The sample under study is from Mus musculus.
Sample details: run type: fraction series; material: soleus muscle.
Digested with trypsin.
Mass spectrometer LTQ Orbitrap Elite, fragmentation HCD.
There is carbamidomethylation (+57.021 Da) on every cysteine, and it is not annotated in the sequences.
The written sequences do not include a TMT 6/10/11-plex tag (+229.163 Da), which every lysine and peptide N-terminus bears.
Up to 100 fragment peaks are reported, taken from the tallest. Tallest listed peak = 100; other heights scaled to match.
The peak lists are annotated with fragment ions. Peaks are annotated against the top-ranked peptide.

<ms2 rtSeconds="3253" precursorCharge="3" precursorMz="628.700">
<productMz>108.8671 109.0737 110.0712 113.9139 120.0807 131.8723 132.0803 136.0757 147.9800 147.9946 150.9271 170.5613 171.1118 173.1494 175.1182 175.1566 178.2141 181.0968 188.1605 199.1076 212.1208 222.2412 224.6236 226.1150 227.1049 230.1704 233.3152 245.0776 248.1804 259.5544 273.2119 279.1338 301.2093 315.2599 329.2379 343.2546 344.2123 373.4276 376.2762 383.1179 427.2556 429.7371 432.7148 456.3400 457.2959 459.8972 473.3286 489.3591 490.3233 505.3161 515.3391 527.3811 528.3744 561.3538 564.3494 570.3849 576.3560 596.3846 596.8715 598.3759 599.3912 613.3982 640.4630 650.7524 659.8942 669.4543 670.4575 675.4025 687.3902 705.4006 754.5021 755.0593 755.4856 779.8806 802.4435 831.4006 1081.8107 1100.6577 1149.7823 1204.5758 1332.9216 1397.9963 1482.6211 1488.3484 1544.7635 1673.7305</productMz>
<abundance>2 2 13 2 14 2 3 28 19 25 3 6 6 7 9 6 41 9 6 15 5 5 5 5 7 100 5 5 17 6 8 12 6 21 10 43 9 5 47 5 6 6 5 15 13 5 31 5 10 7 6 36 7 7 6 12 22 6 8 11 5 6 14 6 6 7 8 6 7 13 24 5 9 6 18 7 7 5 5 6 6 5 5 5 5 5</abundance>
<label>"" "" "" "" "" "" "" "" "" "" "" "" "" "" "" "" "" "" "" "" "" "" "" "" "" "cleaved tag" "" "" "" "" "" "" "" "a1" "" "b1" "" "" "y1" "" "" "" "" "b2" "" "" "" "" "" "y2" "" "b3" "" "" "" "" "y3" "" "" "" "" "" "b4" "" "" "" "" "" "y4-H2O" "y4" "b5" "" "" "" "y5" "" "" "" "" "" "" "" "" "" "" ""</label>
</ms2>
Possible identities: {"IIAINVNDPEAEK": "99%"}
Modifications: only the fixed ones
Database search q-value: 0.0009
From protein: Inorganic pyrophosphatase 2, mitochondrial (Ppa2, Q91VM9)
Protein positions: 199-211
Species: Mus musculus